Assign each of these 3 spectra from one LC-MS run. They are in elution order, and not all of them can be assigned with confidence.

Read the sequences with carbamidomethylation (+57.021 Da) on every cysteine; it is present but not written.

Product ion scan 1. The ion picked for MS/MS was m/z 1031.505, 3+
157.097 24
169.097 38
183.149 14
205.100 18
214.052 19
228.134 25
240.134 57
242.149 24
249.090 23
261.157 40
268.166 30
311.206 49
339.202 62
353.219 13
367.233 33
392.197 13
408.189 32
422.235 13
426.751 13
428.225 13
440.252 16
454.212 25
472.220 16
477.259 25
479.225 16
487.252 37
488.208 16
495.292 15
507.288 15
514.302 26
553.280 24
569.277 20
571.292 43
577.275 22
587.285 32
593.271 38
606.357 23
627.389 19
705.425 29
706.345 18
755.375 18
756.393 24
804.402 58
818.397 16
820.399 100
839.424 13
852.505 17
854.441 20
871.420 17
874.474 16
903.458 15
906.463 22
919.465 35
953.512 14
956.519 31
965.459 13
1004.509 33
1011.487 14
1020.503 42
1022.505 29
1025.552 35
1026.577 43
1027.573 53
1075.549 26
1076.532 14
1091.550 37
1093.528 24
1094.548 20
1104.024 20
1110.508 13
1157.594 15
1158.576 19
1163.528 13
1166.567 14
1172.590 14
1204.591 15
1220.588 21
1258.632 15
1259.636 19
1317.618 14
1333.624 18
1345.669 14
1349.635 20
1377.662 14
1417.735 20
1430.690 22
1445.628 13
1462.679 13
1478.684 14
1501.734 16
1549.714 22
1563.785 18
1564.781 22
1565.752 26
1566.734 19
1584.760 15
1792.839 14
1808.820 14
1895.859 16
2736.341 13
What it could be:
- TM[+15.9949]PAAVPAVVFLSGGQSEEEATVNLNAMNK via the M+1 peak - 0.30
- TMPAAVP[+15.9949]AVVFLSGGQSEEEATVNLNAMNK via the M+1 peak - 0.30
- TMPAAVPAVVFLSGGQSEEEATVNLNAM[+15.9949]NK via the M+1 peak - 0.30
Same sequence; the site is what is uncertain.
Peak labels under the best match: 261.16: y2; 392.20: y3; 577.28: y5; 804.40: y7; 903.46: y8; 1004.51: y9; 1075.55: y10; 1204.59: y11; 1333.62: y12; 1462.68: y13; 1549.71: y14; 249.09: b2; 587.29: b6; 755.38: b8; 854.44: b9; 953.51: b10; 569.28: b6-H2O

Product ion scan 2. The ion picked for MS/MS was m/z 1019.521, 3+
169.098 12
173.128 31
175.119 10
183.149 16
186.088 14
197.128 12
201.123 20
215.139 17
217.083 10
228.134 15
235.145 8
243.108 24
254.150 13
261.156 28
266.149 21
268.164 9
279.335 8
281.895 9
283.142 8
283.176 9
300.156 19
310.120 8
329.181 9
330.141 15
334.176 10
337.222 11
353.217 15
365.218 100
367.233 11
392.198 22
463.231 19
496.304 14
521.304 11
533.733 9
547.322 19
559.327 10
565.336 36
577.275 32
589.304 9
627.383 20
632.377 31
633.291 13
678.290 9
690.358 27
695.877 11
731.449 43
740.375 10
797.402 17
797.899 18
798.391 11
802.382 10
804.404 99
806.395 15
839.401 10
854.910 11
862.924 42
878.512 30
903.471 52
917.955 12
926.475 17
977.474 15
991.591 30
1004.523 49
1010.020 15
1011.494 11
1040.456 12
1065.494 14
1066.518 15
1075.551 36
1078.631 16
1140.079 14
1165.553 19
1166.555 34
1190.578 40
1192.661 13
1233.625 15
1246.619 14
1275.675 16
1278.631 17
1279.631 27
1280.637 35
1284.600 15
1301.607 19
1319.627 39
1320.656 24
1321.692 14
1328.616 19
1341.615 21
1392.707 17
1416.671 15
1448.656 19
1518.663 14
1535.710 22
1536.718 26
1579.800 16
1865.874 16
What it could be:
- TVPPAVPGIVFLSGGQSEEDATVNLNAMNK via the M+1 peak - 0.98
Order taken from the database: T1-V2, P3-V6, P7-F11, L12-Q16, N29-K30
Peak labels: 261.16: y2; 392.20: y3; 463.23: y4; 577.28: y5; 690.36: y6; 804.40: y7; 903.47: y8; 1004.52: y9; 1075.55: y10; 1190.58: y11; 1319.63: y12; 1448.66: y13; 1535.71: y14; 201.12: b2; 565.34: b6; 1078.63: b11; 1301.61: y12-H2O; 1518.66: y14-NH3; 547.32: b6-H2O; 173.13: a2; 243.11: GGQ internal; 254.15: VPG internal; 266.15: PPA internal; 268.16: PAV internal; 330.14: SGGQ internal; 365.22: VPPA internal; 367.23: VPGI internal; 627.38: PGIVFL internal; 1536.72: y14 iso1

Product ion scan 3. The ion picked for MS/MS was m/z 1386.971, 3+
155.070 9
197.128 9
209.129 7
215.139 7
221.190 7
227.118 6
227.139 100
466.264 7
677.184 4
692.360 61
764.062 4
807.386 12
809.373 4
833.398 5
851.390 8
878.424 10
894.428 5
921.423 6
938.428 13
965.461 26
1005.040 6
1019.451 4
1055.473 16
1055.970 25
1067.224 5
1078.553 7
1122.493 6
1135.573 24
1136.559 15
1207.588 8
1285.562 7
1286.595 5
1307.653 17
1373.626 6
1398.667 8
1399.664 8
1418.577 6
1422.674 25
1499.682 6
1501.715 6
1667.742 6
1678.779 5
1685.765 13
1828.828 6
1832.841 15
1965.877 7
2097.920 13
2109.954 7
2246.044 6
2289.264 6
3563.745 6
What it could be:
- VKYLGPFSGESPSYLTGEFPGDYGWDTAGLSADPETFAK via the M+2 peak - 0.90
Order taken from the database: V1-E10, S11-F19, P20-D22, G24-W25, T27-A28, G29-L30, P34-E35, T36-K39
Peak labels: 466.26: y4; 692.36: y6; 807.39: y7; 878.42: y8; 965.46: y9; 1135.57: y11; 1307.65: y13; 1422.67: y14; 833.40: y16 2+; 1828.83: y17; 2097.92: y20; 1078.55: b10; 1667.74: y32-H2O 2+

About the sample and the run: Material from Nicotiana benthamiana was analysed. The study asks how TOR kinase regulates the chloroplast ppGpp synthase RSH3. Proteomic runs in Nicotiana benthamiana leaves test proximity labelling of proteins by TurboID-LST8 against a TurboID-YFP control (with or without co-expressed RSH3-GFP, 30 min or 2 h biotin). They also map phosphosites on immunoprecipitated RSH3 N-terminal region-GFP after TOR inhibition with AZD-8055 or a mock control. Conditions of this sample: material: leaf; treatment: biotin labelling; extract: streptavidin enrichment of biotinylated proteins. The digestion used trypsin. Spectra from Q Exactive, fragmentation method HCD.